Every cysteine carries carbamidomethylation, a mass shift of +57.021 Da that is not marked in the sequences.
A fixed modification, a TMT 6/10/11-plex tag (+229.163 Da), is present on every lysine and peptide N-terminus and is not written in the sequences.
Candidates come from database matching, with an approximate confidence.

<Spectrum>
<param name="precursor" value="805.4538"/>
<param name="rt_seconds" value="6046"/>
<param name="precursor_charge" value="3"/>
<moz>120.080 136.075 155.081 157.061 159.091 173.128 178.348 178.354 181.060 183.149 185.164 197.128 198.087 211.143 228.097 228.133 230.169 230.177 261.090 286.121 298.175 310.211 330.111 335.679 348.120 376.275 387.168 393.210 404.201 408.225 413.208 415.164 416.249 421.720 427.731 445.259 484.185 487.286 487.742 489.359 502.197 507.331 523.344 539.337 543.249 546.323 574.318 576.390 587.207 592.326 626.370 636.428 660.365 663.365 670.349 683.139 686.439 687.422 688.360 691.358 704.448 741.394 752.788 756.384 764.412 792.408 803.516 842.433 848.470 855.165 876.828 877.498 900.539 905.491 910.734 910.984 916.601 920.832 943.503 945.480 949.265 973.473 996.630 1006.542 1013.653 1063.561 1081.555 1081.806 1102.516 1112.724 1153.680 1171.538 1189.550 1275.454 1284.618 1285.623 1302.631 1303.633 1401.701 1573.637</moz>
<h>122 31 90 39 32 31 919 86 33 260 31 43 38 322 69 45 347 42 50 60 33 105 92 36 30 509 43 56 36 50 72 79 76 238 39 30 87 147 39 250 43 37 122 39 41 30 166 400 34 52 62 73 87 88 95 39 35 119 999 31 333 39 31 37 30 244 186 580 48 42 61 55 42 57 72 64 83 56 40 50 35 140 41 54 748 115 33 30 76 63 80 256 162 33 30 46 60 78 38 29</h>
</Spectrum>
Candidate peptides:
* WASNPGMESLVPLVQSLK (confidence 99%)
Modified residues: only the fixed ones | Error: -2.0 ppm | Share of listed intensity explained: 65% | Bond coverage: 16 of 17 | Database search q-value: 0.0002 | Measured neutral mass: 2413.340 Da | Order not fixed by the main ion series: P5-G6
Peak labels:
155.081: int. PG
159.091: W immonium
183.149: int. PL-CO
197.128: int. VP
211.143: int. PL
228.133: int. VQ
230.169: tag ion
261.090: int. ME
286.121: int. PGM
310.211: int. LVP
330.111: int. MES-H2O
348.120: int. MES
376.275: y1
415.164: int. PGME
416.249: b1
487.286: b2
489.359: y2
502.197: int. PGMES
507.331: y7^2
546.323: a3
574.318: b3
576.390: y3
660.365: a4
670.349: b4-H2O
686.439: y4-H2O
687.422: y4-NH3
688.360: b4
704.448: y4
803.516: y5
842.433: b6
916.601: y6
945.480: a7
973.473: b7
996.630: y7-NH3
1013.653: y7
1102.516: b8
1112.724: y8
1171.538: b9-H2O
1189.550: b9
1284.618: b10-H2O
1285.623: b10-H2O isotope
1302.631: b10
1303.633: b10 isotope
1401.701: b11
Another precursor seems to contribute: NTFAEITGLSPGVTYLFK (3+), giving b2 445.259, y2 523.344, b3 592.326, y3 636.428, b4 663.365, b5 792.408, y5 900.539, b6 905.491, b7 1006.542, b8 1063.561, y8 1153.680

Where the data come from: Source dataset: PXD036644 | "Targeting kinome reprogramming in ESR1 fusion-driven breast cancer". Species listed for the study: Homo sapiens and Mus musculus. Conditions of this sample: material: patient-derived xenograft tumor; clinical group: ER-positive breast cancer; fraction: 05. Protease for the digest: trypsin. Instrument: LTQ Orbitrap, HCD.